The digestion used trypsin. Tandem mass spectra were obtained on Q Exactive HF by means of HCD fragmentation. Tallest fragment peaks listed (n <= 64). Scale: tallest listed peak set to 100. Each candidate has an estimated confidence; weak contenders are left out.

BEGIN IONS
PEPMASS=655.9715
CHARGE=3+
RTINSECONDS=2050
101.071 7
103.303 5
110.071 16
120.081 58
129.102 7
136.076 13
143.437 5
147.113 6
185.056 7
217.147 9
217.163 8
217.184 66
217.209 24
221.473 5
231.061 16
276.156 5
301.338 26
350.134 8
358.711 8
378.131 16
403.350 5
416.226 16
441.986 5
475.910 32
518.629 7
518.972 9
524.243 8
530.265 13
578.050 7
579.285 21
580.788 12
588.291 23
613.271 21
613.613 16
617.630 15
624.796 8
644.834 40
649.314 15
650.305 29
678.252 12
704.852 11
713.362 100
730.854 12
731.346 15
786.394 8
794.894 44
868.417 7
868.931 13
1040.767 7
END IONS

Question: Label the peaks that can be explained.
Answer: 147.113 (y1 +K), 358.711 (y5++), 416.226 (y6++ +D), 588.291 (y9++ +SQE), 644.834 (y10++ +L), 713.362 (y11++ +H), 794.894 (y12++ +Y), 530.265 (y12+++), 617.630 (y14+++ +DF), 231.061 (b2 +DD), 378.131 (b3 +F), 678.252 (b5 +YH), 129.102 (y1-H2O), 579.285 (y9-H2O++), 704.852 (y11-NH3++), 350.134 (a3), 101.071 (Imm-Q), 110.071 (Imm-H), 120.081 (Imm-F), 136.076 (Imm-Y)

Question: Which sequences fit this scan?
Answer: DDFYHLSQEDRERQK (confident, 99%)